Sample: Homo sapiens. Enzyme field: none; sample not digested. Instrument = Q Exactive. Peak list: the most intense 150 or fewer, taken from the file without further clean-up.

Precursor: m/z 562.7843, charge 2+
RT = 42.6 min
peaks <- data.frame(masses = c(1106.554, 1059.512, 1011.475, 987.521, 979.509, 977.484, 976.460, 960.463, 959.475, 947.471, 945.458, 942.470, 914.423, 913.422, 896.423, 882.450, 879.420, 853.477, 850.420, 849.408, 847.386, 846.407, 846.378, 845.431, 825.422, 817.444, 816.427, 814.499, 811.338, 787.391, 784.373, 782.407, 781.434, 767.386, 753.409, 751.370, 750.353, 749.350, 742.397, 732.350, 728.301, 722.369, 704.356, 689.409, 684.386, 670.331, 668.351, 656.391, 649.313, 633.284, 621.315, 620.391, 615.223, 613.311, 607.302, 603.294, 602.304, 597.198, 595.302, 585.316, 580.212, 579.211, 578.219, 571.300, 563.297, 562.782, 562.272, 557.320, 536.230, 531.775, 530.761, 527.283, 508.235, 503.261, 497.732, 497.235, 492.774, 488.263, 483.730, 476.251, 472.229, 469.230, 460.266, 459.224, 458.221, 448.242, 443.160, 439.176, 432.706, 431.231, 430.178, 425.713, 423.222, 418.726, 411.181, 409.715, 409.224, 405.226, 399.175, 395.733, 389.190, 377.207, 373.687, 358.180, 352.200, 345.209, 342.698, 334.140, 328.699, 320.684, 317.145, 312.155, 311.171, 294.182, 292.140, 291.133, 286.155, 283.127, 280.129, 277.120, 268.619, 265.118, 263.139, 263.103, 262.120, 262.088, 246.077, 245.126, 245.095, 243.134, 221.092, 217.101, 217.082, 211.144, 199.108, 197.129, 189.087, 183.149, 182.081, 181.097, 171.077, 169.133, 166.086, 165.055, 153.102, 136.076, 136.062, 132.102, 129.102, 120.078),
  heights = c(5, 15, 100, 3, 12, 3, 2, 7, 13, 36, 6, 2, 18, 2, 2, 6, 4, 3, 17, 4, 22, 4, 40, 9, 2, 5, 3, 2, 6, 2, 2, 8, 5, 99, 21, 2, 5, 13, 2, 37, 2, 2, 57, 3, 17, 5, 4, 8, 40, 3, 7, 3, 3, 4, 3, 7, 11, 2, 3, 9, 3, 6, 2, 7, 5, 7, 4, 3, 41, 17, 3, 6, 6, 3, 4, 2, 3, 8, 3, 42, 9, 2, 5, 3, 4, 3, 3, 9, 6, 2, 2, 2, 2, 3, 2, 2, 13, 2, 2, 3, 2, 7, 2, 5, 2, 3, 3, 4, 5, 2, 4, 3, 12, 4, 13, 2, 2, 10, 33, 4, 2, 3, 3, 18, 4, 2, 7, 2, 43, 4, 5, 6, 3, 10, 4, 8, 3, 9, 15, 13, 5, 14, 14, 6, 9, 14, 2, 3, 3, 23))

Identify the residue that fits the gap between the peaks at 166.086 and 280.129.
Difference 114.043, in line with asparagine (N) (residue mass 114.043).

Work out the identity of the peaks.
- 166.09: y1
- 280.13: y2
- 476.25: y4
- 613.31: y5
- 670.33: y6
- 767.39: y7
- 914.42: y8
- 1011.48: y9
- 211.14: b2
- 358.18: b3
- 649.31: b6
- 373.69: b7++
- 845.43: b8
- 423.22: b8++
- 959.48: b9
- 262.12: y2-H2O
- 263.10: y2-NH3
- 850.42: y8-CH4SO
- 947.47: y9-CH4SO
- 497.73: y9-NH3++
- 294.18: b3-CH4SO
- 585.32: b6-CH4SO
- 781.43: b8-CH4SO
- 183.15: a2
- 621.32: a6
- 817.44: a8
- 562.78: precursor++
- 292.14: internal PGH
- 311.17: internal PVN
- 439.18: internal M[Oxidation]PGH
- 488.26: internal PGHPV
- 536.23: internal PM[Oxidation]PGH
- 602.30: internal PGHPVN
- 633.28: internal PM[Oxidation]PGHP

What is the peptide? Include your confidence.
IPM[Oxidation]PGHPVNF (very strong, 99%)

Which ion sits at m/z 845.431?
Ion b8 is the peak at m/z 845.431: the first 8 residues (IPMPGHPV), charge 1+.

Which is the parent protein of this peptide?
Ubiquitin-like modifier-activating enzyme ATG7 (ATG7, O95352), residues 437 to 446.

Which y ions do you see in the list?
y1, y2, y4, y5, y6, y7, y8 and y9.